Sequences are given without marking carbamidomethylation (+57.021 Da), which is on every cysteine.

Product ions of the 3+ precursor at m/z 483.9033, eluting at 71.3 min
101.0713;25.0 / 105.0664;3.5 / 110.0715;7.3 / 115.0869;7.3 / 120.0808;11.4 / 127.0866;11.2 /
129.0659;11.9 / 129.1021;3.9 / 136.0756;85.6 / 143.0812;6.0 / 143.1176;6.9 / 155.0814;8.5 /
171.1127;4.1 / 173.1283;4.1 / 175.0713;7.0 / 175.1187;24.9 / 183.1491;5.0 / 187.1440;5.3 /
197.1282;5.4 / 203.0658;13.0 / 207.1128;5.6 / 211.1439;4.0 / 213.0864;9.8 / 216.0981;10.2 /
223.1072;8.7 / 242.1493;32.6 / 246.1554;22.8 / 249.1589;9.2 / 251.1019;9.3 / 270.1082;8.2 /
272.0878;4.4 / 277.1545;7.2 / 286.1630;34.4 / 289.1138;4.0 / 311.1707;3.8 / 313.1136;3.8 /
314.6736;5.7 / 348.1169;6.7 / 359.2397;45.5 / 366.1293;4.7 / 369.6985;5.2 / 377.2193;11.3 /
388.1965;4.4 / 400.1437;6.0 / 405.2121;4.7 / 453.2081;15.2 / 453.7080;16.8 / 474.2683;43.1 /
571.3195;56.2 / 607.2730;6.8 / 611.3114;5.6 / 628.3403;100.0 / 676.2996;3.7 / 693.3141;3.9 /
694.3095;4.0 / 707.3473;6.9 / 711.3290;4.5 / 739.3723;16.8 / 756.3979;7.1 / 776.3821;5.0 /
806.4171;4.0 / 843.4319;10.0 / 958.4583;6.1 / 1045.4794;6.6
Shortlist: {"AGLYSDSQGPDIAR": 0.99}
Chemical formula: C61H96N18O23 | Mass error: -1.0 ppm | Share of listed intensity explained: 81% | Backbone bonds with an ion: 12 of 13 | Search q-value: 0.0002 | Order not fixed by the main ion series: A1-G2
Annotated peaks:
  175.1187 y(1)
  246.1554 y(2)
  359.2397 y(3)
  474.2683 y(4)
  571.3195 y(5)
  286.1630 y(5)^2
  628.3403 y(6)
  314.6736 y(6)^2
  756.3979 y(7)
  843.4319 y(8)
  958.4583 y(9)
  1045.4794 y(10)
  129.0659 b(2)
  242.1493 b(3)
  405.2121 b(4)
  607.2730 b(6)
  694.3095 b(7)
  277.1545 y(5)-H2O^2
  611.3114 y(6)-NH3
  739.3723 y(7)-NH3
  369.6985 y(7)-H2O^2
  101.0713 a(2)
  377.2193 a(4)
  127.0866 internal-GP-CO
  143.1176 internal-GL-CO
  155.0814 internal-GP
  171.1127 internal-GL
  175.0713 internal-SD-CO
  203.0658 internal-SD
  213.0864 internal-PD
  216.0981 internal-SQ
  223.1072 internal-YS-CO
  251.1019 internal-YS
  270.1082 internal-GPD
  348.1169 internal-YSD-H2O
  366.1293 internal-YSD
  136.0756 imm. Y

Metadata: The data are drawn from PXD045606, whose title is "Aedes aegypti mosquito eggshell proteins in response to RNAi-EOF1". The origin of the sample is Aedes aegypti aegypti. The sample: material: eggshell from mature ovarian follicles; extract: 6 M guanidine hydrochloride extraction, gel band; time: 4 days after blood meal. The digest was prepared with trypsin. Tandem mass spectra were obtained on Q Exactive Plus.